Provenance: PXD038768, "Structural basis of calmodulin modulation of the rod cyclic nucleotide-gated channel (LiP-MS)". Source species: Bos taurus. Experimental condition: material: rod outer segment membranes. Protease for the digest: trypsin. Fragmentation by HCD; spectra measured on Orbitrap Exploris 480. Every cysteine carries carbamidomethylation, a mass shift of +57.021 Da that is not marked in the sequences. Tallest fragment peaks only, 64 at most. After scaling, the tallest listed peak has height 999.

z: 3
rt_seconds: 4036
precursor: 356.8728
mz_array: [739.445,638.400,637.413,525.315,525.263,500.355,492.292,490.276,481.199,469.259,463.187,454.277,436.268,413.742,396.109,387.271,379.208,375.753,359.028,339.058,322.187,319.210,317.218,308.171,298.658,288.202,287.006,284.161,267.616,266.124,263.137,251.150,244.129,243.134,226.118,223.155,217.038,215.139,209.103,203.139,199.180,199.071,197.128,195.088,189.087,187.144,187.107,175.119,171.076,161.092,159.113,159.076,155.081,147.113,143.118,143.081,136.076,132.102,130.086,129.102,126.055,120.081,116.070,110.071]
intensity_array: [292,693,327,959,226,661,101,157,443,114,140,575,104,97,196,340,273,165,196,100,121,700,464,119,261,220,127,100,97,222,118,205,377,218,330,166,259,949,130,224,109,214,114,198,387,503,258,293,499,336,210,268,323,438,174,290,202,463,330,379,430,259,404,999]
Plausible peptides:
  LESTLAHGLK (high)
Formula: C47H81N13O15
Intensity explained: 38%
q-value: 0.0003
From protein: Peripherin-2 (PRPH2, P17810)
Observed mass: 1067.597 Da
Peptide ends: one end was not made by the enzyme
Annotated peaks: 110.07 immonium H; 129.10 y1-H2O; 130.09 y1-NH3; 147.11 y1; 159.11 y3²⁺; 215.14 a2; 243.13 b2; 266.12 internal AHG; 308.17 internal HGL; 317.22 y3; 322.19 internal LAH; 379.21 internal LAHG; 413.74 y8²⁺; 436.27 y4-H2O; 454.28 y4; 469.26 y9-H2O²⁺; 525.32 y5; 638.40 y6; 739.45 y7